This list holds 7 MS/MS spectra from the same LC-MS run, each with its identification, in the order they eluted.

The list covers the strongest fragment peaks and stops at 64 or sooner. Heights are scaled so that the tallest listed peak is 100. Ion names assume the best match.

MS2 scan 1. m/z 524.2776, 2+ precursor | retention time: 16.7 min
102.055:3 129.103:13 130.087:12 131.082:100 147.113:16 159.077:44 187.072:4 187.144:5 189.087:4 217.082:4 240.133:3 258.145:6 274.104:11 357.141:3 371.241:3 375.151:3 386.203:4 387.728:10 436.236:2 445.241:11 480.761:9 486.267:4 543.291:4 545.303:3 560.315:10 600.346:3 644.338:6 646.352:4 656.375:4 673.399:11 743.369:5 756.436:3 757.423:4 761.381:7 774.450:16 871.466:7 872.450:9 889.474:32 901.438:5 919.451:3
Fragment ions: [(147.113, "y1"), (560.315, "y4"), (673.399, "y5"), (774.450, "y6"), (387.728, "y6²⁺"), (889.474, "y7"), (445.241, "y7²⁺"), (480.761, "y8²⁺"), (159.077, "b2"), (274.104, "b3"), (375.151, "b4"), (644.338, "b6"), (901.438, "b8"), (129.103, "y1-H2O"), (130.087, "y1-NH3"), (258.145, "y2-H2O"), (386.203, "y3-H2O"), (543.291, "y4-NH3"), (656.375, "y5-NH3"), (756.436, "y6-H2O"), (757.423, "y6-NH3"), (871.466, "y7-H2O"), (872.450, "y7-NH3"), (436.236, "y7-H2O²⁺"), (357.141, "b4-H2O"), (131.082, "a2"), (187.072, "internal AD"), (189.087, "internal DT-CO"), (217.082, "internal DT"), (371.241, "internal TLR"), (486.267, "internal DTLR"), (102.055, "immonium E")]
Proposed peptide: SADTLRQEK (prob. 99%)

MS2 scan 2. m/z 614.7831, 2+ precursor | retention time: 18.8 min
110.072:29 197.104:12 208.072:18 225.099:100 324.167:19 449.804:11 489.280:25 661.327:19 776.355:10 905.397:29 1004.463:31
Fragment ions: [(489.280, "y5"), (661.327, "y7"), (776.355, "y8"), (905.397, "y9"), (1004.463, "y10"), (225.099, "b2"), (324.167, "b3"), (197.104, "a2"), (110.072, "immonium H")]
Proposed peptide: SHVEDGDVAGSR (prob. 90%)

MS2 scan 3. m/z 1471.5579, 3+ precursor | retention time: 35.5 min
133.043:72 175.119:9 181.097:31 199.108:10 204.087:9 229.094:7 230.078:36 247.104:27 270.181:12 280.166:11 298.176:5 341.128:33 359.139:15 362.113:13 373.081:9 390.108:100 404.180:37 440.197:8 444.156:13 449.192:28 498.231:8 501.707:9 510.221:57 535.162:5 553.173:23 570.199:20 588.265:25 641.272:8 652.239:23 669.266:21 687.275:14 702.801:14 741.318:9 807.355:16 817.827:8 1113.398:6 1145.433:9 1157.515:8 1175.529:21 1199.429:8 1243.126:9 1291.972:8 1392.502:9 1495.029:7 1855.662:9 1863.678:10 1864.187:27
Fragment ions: [(175.119, "y1"), (449.192, "y3"), (807.355, "y6"), (404.180, "y6²⁺"), (510.221, "y8²⁺"), (1175.529, "y10"), (588.265, "y10²⁺"), (702.801, "y12²⁺"), (817.827, "y14²⁺"), (1392.502, "y25²⁺"), (1863.678, "y34²⁺"), (230.078, "b2"), (390.108, "b3"), (687.275, "b6"), (501.707, "y8-NH3²⁺"), (1157.515, "y10-H2O"), (373.081, "b3-NH3"), (570.199, "b5-H2O"), (669.266, "b6-H2O"), (362.113, "a3"), (181.097, "internal PT-H2O"), (199.108, "internal PT"), (280.166, "internal PTV-H2O"), (298.176, "internal PTV"), (341.128, "internal C[+57.0215]PT-H2O"), (359.139, "internal C[+57.0215]PT"), (498.231, "internal PNSAQ"), (133.043, "immonium C(cam)"), (1864.187, "y34²⁺ isotope")]
Proposed peptide: DNC[+57.0215]PTVPNSAQQDSDSDGQGDAC[+57.0215]DEDDDNDGVPDSRDNC[+57.0215]R (prob. 90%)

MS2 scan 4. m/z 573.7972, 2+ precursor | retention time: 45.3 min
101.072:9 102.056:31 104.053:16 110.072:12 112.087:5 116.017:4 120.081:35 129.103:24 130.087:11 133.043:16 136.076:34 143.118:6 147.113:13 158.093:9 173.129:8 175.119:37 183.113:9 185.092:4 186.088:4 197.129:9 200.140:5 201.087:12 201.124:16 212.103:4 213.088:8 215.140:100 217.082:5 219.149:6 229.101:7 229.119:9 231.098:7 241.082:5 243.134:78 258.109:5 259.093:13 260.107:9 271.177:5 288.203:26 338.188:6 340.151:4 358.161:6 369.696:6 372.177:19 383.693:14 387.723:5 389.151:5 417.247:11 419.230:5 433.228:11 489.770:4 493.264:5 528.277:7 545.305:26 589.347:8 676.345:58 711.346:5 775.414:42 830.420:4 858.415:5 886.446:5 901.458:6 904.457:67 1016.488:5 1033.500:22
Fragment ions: [(175.119, "y1"), (288.203, "y2"), (417.247, "y3"), (545.305, "y4"), (676.345, "y5"), (775.414, "y6"), (904.457, "y7"), (1033.500, "y8"), (243.134, "b2"), (372.177, "b3"), (158.093, "y1-NH3"), (271.177, "y2-NH3"), (528.277, "y4-NH3"), (886.446, "y7-H2O"), (215.140, "a2"), (201.124, "internal EV-CO"), (229.119, "internal EV"), (231.098, "internal EE-CO"), (241.082, "internal EE-H2O"), (258.109, "internal QE"), (259.093, "internal EE"), (260.107, "internal MQ"), (340.151, "internal EEV-H2O"), (358.161, "internal EEV"), (389.151, "internal MQE"), (101.072, "immonium Q"), (102.056, "immonium E"), (104.053, "immonium M"), (112.087, "immonium R-NH3")]
Proposed peptide: LEEVMQELR (prob. 99%)

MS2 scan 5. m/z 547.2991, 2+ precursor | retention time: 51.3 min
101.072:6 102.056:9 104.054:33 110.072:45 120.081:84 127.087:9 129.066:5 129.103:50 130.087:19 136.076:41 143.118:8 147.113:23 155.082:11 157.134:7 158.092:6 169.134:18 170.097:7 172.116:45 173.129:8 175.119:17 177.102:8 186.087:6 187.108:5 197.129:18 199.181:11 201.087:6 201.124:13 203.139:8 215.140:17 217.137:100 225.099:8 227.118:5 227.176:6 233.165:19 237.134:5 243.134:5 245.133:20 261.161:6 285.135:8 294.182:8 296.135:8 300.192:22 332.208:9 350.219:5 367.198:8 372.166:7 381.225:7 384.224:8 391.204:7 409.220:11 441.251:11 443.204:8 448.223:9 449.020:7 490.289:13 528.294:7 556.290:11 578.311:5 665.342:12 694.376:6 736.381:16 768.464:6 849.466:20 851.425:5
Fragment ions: [(147.113, "y1"), (294.182, "y2"), (441.251, "y3"), (578.311, "y4"), (665.342, "y5"), (736.381, "y6"), (849.466, "y7"), (245.133, "b2"), (129.103, "y1-H2O"), (130.087, "y1-NH3"), (217.137, "a2"), (199.181, "internal IL-CO"), (225.099, "internal SH"), (227.176, "internal IL"), (285.135, "internal HF"), (296.135, "internal ASH"), (372.166, "internal SHF"), (409.220, "internal LASH"), (443.204, "internal ASHF"), (104.054, "immonium M"), (110.072, "immonium H"), (120.081, "immonium F")]
Proposed peptide: MILASHFFK (prob. 99%)

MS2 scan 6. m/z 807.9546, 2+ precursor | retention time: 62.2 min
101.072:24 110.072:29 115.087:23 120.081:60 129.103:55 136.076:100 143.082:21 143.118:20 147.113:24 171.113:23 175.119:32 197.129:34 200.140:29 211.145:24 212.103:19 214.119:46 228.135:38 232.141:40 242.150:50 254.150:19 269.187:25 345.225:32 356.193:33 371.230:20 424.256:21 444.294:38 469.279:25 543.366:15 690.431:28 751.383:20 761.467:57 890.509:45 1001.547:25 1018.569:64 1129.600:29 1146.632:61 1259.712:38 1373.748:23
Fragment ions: [(175.119, "y1"), (232.141, "y2"), (345.225, "y3"), (444.294, "y4"), (543.366, "y5"), (690.431, "y6"), (761.467, "y7"), (890.509, "y8"), (1018.569, "y9"), (1146.632, "y10"), (1259.712, "y11"), (1373.748, "y12"), (143.082, "b2"), (242.150, "b3"), (356.193, "b4"), (469.279, "b5"), (1001.547, "y9-NH3"), (1129.600, "y10-NH3"), (115.087, "a2"), (143.118, "internal AV-CO"), (171.113, "internal AV"), (200.140, "internal NL-CO"), (214.119, "internal VN"), (228.135, "internal NL"), (101.072, "immonium Q"), (120.081, "immonium F")]
Proposed peptide: AAVNLQQEAFVVIGR (prob. 99%)

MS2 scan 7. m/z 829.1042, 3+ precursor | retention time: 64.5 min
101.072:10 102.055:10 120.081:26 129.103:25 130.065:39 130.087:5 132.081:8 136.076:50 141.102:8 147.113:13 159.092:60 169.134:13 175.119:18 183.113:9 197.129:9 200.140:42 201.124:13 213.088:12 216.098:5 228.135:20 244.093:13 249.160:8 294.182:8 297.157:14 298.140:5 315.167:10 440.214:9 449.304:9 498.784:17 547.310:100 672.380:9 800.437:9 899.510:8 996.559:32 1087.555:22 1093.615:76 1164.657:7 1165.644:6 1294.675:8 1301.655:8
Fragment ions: [(175.119, "y1"), (672.380, "y6"), (800.437, "y7"), (899.510, "y8"), (996.559, "y9"), (498.784, "y9²⁺"), (1093.615, "y10"), (547.310, "y10²⁺"), (1164.657, "y11"), (228.135, "b2"), (315.167, "b3"), (297.157, "b3-H2O"), (298.140, "b3-NH3"), (200.140, "a2"), (169.134, "internal PV-CO"), (183.113, "internal IS-H2O"), (197.129, "internal PV"), (201.124, "internal IS"), (216.098, "internal NT"), (294.182, "internal PPV"), (101.072, "immonium Q"), (102.055, "immonium E"), (136.076, "immonium Y"), (159.092, "immonium W")]
Proposed peptide: NISINTVTYEWAPPVQNQALAR (prob. 90%)

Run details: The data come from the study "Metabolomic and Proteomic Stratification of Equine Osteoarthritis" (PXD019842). Sample from Equus caballus. Recorded for this sample: material: synovial fluid; extract: ProteoMiner depleted. Protease used: trypsin. The instrument used was Q Exactive.